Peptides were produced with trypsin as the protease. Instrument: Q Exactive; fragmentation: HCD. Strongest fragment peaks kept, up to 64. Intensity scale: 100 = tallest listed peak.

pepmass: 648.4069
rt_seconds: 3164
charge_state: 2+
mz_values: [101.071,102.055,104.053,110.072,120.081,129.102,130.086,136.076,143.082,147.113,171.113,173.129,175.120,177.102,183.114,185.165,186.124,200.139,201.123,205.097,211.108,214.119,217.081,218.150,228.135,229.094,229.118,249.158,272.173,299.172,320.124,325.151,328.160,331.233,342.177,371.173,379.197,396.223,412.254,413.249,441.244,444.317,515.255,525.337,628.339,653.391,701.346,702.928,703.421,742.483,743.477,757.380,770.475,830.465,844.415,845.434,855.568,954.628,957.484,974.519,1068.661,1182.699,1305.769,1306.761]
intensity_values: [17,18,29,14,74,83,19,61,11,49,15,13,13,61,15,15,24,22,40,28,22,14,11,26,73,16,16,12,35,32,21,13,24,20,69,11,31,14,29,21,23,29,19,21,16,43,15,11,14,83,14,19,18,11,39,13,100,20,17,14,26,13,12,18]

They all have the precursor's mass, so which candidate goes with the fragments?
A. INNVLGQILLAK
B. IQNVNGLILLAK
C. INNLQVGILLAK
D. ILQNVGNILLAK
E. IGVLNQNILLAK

The answer is A. Matched b and y fragment ions: 11 for A, 5 for B, 9 for C, 5 for D and 6 for E.

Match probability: 99%
Interpreted peaks: 147.113 [y1]; 218.150 [y2]; 331.233 [y3]; 444.317 [y4]; 742.483 [y7]; 855.568 [y8]; 954.628 [y9]; 1068.661 [y10]; 228.135 [b2]; 342.177 [b3]; 441.244 [b4]; 129.102 [y1-H2O]; 130.086 [y1-NH3]; 201.123 [y2-NH3]; 211.108 [b2-NH3]; 325.151 [b3-NH3]; 200.139 [a2]; 413.249 [a4]; 299.172 [LGQ internal]; 328.160 [NNV internal]; 412.254 [LGQI internal]; 101.071 [immonium Q]